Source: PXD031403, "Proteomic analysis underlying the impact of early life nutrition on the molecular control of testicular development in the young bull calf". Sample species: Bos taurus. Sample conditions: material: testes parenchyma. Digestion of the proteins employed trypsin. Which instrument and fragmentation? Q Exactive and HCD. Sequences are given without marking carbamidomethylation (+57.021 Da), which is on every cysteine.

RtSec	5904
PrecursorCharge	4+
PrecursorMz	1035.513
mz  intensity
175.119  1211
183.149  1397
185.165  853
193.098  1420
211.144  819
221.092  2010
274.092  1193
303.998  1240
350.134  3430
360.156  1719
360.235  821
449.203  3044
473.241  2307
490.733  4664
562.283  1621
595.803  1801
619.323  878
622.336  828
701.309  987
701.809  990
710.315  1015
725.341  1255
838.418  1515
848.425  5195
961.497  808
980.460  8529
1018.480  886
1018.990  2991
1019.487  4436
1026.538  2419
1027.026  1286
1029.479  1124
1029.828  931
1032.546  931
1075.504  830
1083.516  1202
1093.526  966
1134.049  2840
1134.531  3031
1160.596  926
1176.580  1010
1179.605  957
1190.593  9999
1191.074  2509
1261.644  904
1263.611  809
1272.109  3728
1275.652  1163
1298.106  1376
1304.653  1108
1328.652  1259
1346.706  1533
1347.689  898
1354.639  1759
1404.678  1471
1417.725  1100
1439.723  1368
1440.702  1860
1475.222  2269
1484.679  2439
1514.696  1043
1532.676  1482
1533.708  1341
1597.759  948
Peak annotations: {"175.119": "y(1)+ +R", "980.460": "y(8)+", "490.733": "y(8)++", "1190.593": "y(10)+ +PL", "595.803": "y(10)++", "1261.644": "y(11)+ +A", "1026.538": "y(19)++", "710.315": "b(12)++", "1298.106": "b(23)++", "1354.639": "b(24)++ +I", "1475.222": "b(27)++ +VAA", "701.309": "b(12)-H2O++", "701.809": "b(12)-NH3++", "1514.696": "b(13)-H2O+", "185.165": "a(2)+"}
Candidates, best first:
  LVSEMTQHYENSLPEDLTVHVGDIVAAPLPTNGSWYR (0.90)
Modified residues: none; Formula: C184H280N48O59S; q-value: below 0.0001; Protein: Tudor and KH domain-containing protein (TDRKH, A0AAA9SM86); Protein's organism: Bos taurus; Measured neutral mass: 4138.023 Da; Order not shown by the fragments: L1-S12, L13-T18, V19-D23, V25-A26, P28-L29, P30-Y36